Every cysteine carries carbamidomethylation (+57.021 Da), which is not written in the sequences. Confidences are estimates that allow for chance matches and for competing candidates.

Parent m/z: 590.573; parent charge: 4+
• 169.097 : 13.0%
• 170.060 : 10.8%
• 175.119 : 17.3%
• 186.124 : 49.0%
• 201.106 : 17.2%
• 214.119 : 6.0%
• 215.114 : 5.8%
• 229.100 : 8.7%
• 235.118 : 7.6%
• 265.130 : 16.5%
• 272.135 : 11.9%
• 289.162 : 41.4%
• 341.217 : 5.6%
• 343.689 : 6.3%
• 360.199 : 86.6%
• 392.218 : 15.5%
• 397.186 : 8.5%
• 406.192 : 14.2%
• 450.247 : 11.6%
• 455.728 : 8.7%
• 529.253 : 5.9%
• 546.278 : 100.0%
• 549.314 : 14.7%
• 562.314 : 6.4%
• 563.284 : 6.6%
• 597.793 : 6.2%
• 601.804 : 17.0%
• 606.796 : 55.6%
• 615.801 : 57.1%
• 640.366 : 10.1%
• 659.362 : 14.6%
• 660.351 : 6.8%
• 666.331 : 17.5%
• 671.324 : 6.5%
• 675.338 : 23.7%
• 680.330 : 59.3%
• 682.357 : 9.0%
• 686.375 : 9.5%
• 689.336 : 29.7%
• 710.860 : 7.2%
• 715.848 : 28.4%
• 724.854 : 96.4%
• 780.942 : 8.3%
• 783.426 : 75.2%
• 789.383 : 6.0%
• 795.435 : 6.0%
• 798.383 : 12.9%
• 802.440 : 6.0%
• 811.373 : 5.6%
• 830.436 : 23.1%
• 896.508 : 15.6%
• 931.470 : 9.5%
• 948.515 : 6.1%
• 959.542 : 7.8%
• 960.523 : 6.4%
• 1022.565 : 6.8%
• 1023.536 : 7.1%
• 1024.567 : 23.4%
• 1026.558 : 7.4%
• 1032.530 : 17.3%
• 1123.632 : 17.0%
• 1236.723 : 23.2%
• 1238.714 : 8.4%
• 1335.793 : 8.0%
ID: NVPMTGSISHVLVQLPHVFQR
Probability: 0.99
Not ruled out: -
PTMs: none | Formula: C106H171N31O28S | Bond coverage: 12 of 20 | Measured neutral mass: 2358.263 Da
Marked peaks: 783.426 (y6) | 186.124 (a2) | 1024.567 (y8) | 1236.723 (y10) | 175.119 (y1) | 1123.632 (y9) | 896.508 (y7) | 392.218 (y6^2) | 549.314 (y4) | 659.362 (b13-H2O^2) | 450.247 (y3) | 686.375 (y5) | 1335.793 (y11) | 959.542 (y17^2) | 562.314 (y9^2) | 343.689 (y5^2) | 214.119 (b2) | 341.217 (int. LVQ)

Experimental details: The sample comes from Homo sapiens. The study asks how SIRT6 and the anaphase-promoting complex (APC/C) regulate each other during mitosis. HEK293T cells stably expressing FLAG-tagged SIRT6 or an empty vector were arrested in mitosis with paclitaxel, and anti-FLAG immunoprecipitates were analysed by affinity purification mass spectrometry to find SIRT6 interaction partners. Recorded for this sample: strain: HEK293T; material: cells; treatment: paclitaxel (mitotic arrest); time: mitosis; medium: DMEM with 10% fetal bovine serum; extract: anti-FLAG immunoprecipitation, in-gel digest. Protease: trypsin. The spectra come from Q Exactive HF, and fragmentation was by HCD.